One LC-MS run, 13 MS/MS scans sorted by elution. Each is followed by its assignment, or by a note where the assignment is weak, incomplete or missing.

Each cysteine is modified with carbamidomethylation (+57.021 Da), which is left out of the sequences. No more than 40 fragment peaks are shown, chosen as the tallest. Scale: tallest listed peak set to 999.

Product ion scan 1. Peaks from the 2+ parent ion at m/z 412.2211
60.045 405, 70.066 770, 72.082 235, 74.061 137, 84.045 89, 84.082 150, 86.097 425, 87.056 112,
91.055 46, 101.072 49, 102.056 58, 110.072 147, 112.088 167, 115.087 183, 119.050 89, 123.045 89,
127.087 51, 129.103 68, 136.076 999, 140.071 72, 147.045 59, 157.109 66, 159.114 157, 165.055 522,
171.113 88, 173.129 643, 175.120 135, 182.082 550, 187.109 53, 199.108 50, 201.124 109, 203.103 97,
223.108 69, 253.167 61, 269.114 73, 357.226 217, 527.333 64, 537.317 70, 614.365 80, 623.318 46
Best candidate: SLRPTSY - highly likely
Matched intensity: 63%
Annotated peaks: imm Y (136.08); imm P (70.07); a2 (173.13); y1 (182.08); imm L/I (86.10); a1 (60.05); b3 (357.23); imm R-NH3 (112.09); imm T (74.06); b2 (201.12); internal PT-CO (171.11); y2 (269.11); b5-H2O (537.32); internal PT (199.11); y5 (623.32)

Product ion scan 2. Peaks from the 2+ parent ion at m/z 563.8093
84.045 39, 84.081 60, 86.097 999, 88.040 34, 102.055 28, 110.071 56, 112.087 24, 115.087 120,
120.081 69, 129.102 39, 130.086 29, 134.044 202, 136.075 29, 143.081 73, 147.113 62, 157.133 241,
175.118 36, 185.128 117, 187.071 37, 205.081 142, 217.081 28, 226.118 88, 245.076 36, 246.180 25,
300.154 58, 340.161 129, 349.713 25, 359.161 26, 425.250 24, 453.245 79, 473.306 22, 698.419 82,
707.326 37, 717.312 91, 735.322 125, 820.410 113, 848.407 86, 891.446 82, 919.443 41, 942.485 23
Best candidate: LADEPQNLVK - almost certain
Matched intensity: 62%
Annotated peaks: imm L/I (86.10); a2 (157.13); internal PQN (340.16); b2 (185.13); internal PQ (226.12); y6 (698.42); internal PQNL (453.25); y1 (147.11); imm K-NH3 (84.08); b3 (300.15); y1-H2O (129.10); imm E-H2O (84.05); internal AD (187.07); internal DE (245.08); imm D (88.04); y1-NH3 (130.09); imm E (102.06); internal DE-CO (217.08); y6 2+ (349.71); y2 (246.18); y8 (942.49); y4 (473.31)

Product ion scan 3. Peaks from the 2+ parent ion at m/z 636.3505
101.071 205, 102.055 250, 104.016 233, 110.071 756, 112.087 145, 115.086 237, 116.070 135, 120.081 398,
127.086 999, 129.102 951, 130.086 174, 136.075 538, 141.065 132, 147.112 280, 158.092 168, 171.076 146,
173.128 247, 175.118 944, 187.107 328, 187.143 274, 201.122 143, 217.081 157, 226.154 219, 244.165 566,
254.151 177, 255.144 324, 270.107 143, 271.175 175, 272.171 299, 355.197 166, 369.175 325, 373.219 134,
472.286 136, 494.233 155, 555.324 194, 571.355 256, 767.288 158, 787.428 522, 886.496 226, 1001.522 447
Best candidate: VK(carb)DVSEVVTPR - more likely than not; else (carb)-VKDVSEVVTPR - less likely
Too few site-determining ions to place the modification firmly.
Annotated peaks (first sequence): y1 (175.12); y7 (787.43); y9 (1001.52); b3-NH3 (369.18); y2-NH3 (255.14); y2 (272.17); y5 (571.36); imm E (102.06); y8 (886.50); b2-NH3 (254.15); b2 (271.18); y1-NH3 (158.09); imm R-NH3 (112.09); y4 (472.29); y3 (373.22)

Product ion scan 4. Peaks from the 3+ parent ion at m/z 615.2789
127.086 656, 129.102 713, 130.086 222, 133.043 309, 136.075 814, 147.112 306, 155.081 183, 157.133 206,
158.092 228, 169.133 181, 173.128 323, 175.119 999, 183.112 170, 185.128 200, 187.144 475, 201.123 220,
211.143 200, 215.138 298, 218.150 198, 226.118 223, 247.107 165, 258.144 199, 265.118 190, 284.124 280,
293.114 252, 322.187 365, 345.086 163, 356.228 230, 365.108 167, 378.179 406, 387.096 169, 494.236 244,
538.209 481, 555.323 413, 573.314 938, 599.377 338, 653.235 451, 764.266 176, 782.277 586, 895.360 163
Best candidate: IAK(carb)EYEATLEDCCAK - highly likely
Matched intensity: 42%
Annotated peaks: imm Y (136.08); y1-H2O (129.10); y6 (782.28); y4 (538.21); y5 (653.24); y3 (378.18); imm C(cam) (133.04); y1 (147.11); b3 (356.23); y1-NH3 (130.09); y2-NH3 (201.12); a2 (157.13); b2 (185.13); y2 (218.15); y6-H2O (764.27); y7 (895.36)

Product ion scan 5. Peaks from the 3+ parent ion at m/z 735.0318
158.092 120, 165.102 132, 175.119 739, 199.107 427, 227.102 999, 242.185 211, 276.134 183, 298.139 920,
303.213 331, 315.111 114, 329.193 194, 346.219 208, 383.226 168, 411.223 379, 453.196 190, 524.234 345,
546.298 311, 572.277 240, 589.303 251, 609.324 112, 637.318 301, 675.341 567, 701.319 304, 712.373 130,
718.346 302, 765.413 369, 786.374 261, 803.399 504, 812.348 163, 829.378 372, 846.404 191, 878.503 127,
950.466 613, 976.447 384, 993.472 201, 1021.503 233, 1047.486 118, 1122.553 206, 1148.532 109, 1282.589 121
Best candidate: LKPEPEALCTAFQENEK(carb)R - highly likely
Matched intensity: 72%
Annotated peaks: internal PE (227.10); internal PEA (298.14); y1 (175.12); internal PE-CO (199.11); y7-NH3 (976.45); internal PEAL (411.22); y6-NH3 (829.38); b7 (765.41); internal PEPEA (524.23); y5-NH3 (701.32); y5 (718.35); internal PEPEAL (637.32); y4 (589.30); y4-NH3 (572.28); b9-NH3 (1021.50); b2 (242.19); y2 (346.22); b10-NH3 (1122.55); y7 (993.47); y2-NH3 (329.19); y6 (846.40); internal PEPE (453.20); internal FQ (276.13); y2-NH3 2+ (165.10); b8 (878.50); y1-NH3 (158.09); y8-NH3 (1047.49); y9-NH3 (1148.53)

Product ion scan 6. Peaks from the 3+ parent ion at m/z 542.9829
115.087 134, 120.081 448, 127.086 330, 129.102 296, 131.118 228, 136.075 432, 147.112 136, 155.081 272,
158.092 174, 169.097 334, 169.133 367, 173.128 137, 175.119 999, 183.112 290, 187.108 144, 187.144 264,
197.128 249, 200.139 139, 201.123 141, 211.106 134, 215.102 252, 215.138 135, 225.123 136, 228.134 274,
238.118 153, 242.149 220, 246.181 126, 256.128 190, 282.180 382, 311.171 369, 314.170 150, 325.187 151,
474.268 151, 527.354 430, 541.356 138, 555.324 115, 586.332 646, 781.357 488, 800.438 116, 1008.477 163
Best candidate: LQTLPGTVFQ(deam)PLRR - more likely than not
Annotated peaks: y1 (175.12); y10 2+ (586.33); imm F (120.08); b2 (242.15); internal PGT (256.13); y1-NH3 (158.09); internal PGT-H2O (238.12); b3-H2O (325.19); y4 (541.36); b2-NH3 (225.12); y6-NH3 (800.44)

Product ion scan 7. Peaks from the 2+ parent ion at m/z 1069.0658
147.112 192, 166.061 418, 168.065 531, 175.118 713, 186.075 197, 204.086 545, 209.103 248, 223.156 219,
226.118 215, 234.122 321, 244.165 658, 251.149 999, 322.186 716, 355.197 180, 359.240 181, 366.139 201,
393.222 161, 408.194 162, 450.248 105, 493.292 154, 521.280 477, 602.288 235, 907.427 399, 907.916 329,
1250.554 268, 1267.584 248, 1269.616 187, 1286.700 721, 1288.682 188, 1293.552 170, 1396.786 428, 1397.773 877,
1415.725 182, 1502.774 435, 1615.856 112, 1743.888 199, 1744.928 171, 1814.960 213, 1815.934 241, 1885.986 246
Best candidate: IHAAGALSEPSATVTIEELAR selected as M+1 - almost certain
Matched intensity: 44%
Annotated peaks: b2 (251.15); y12 (1286.70); b3 (322.19); y1 (175.12); b6 (521.28); y14 (1502.77); internal HA (209.10); y19 (1885.99); a2 (223.16); y18 (1814.96); y17 (1743.89); y13 (1415.73); y3 (359.24); b4 (393.22); y15 (1615.86); b5 (450.25)

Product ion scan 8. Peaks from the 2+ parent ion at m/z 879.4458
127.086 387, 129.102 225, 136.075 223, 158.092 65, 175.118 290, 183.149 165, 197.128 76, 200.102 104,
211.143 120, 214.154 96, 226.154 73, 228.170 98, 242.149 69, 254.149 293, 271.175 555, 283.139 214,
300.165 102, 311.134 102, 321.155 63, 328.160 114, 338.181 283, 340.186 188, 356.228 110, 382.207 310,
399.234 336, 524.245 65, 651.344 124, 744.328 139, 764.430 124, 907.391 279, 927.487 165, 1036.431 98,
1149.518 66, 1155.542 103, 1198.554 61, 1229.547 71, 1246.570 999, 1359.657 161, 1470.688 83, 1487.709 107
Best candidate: VK(carb)QLPLEYGYGEYR - more likely than not; else (carb)-VKQLPLEYGYGEYR - less likely
Too few site-determining ions to place the modification firmly.
Annotated peaks (first sequence): y10 (1246.57); b2 (271.18); b3 (399.23); b3-NH3 (382.21); b2-NH3 (254.15); y1 (175.12); y2 (338.18); y7 (907.39); imm Y (136.08); internal PLE (340.19); internal LP-CO (183.15); y11 (1359.66); y6 (744.33); internal LP (211.14); y12 (1487.71); internal K(carb)Q (300.17); y8 (1036.43); internal QL-CO (214.15); y12-NH3 (1470.69); y10-NH3 (1229.55); internal QL (242.15); y9 (1149.52); y4 (524.25); y1-NH3 (158.09); y2-NH3 (321.16)

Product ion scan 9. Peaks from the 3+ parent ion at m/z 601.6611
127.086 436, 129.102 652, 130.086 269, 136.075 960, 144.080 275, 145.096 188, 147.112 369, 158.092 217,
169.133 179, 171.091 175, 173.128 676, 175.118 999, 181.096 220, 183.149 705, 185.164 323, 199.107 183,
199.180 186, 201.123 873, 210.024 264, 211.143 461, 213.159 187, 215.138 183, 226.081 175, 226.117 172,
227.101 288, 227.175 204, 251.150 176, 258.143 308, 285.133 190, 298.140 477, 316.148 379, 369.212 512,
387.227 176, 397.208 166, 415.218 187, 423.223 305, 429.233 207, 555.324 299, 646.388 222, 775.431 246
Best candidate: unassigned

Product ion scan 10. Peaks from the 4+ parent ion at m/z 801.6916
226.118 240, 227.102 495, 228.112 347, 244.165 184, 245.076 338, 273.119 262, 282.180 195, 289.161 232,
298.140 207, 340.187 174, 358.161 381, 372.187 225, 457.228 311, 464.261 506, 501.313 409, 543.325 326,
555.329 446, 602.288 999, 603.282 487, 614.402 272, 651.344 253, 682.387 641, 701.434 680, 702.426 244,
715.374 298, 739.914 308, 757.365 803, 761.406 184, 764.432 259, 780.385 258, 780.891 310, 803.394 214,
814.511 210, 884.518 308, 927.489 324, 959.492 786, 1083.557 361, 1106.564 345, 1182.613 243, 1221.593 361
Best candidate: SGQVIVPIAVSPTTSEVQLLVSAGSTHPITGR selected as M+2 - about even
Annotated peaks: y11 (1083.56); y5 (543.33); b3 (273.12); y12 (1182.61); b4 (372.19)

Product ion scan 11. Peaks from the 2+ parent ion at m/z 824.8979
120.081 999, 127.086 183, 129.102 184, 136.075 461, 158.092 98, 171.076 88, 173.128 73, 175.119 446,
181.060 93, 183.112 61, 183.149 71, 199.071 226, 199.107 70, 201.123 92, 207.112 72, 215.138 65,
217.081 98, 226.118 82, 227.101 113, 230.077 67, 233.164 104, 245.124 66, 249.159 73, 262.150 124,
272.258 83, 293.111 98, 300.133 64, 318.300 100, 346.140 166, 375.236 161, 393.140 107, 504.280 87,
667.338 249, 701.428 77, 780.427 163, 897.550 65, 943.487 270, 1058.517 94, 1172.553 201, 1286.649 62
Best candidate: ESFLNN(deam)YIYEISR - highly likely
Matched intensity: 73%
Annotated peaks: imm F (120.08); imm Y (136.08); y1 (175.12); y7 (943.49); y5 (667.34); b2-H2O (199.07); y9 (1172.55); b3-H2O (346.14); y6 (780.43); y3 (375.24); y2 (262.15); internal NN(deam)Y (393.14); b2 (217.08); internal YE (293.11); y1-NH3 (158.09); y8 (1058.52); internal IS (201.12); y4 (504.28); internal IS-CO (173.13); internal NN(deam) (230.08); y2-NH3 (245.12); internal IS-H2O (183.11)

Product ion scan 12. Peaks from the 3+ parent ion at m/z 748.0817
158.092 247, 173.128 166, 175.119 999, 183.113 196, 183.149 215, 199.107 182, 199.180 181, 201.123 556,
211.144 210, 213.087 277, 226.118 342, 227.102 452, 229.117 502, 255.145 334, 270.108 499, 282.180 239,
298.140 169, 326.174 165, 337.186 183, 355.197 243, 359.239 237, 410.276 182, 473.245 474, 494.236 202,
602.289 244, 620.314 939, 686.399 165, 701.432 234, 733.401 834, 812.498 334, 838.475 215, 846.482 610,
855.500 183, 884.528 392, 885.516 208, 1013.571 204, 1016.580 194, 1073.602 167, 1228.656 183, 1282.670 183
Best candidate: LDVEFKPLAPDGILLFSGGPR selected as M+1 - highly likely
Matched intensity: 62%
Annotated peaks: y1 (175.12); y6 (620.31); y7 (733.40); y8 (846.48); a2 (201.12); b2 (229.12); internal PDG (270.11); y5 (473.25); y2-NH3 (255.15); internal PD (213.09); y1-NH3 (158.09); internal PLA (282.18); internal PL-CO (183.15); internal PL (211.14); b9 (1013.57); y10 (1016.58); b12 (1282.67); y12 (1228.66); internal KPLA (410.28)

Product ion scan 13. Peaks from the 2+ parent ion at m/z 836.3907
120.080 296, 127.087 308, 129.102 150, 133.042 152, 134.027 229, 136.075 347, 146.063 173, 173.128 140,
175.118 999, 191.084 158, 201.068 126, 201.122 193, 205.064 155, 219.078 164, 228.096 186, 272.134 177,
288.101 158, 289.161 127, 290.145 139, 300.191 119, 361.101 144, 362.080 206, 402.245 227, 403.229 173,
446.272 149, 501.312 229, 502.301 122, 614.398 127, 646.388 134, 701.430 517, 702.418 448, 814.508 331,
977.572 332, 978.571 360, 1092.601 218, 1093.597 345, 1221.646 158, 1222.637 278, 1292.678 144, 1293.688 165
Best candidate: MSCAEDYLSLVLN(deam)R - more likely than not
Annotated peaks: y1 (175.12); y6 (702.42); y8 (978.57); imm Y (136.08); y9 (1093.60); y10 (1222.64); internal LS (201.12); y2-H2O (272.13); y3 (403.23); y11 (1293.69); b2 (219.08); a2 (191.08); imm C(cam) (133.04); b3-H2O (361.10); internal LS-CO (173.13); y2 (290.15); b2-H2O (201.07); y4 (502.30); internal SLV (300.19)

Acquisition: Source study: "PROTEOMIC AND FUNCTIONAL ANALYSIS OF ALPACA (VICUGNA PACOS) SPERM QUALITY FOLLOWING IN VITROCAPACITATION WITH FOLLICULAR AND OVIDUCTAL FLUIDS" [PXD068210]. Sample from Vicugna pacos. The study asks how follicular fluid and oviductal fluid from the peri-ovulatory female tract shape alpaca sperm capacitation. Pooled sperm were incubated in Fert-TALP alone or with 20% follicular or oviductal fluid, and sperm function and proteomes were compared. The fluids themselves were also profiled. The runs here are duplicate injections of pooled follicular fluid. The sample: material: follicular fluid; time: preovulatory (7-9 mm follicles). The proteins had been digested by trypsin. Fragmentation was carried out by HCD, with Q Exactive as the instrument.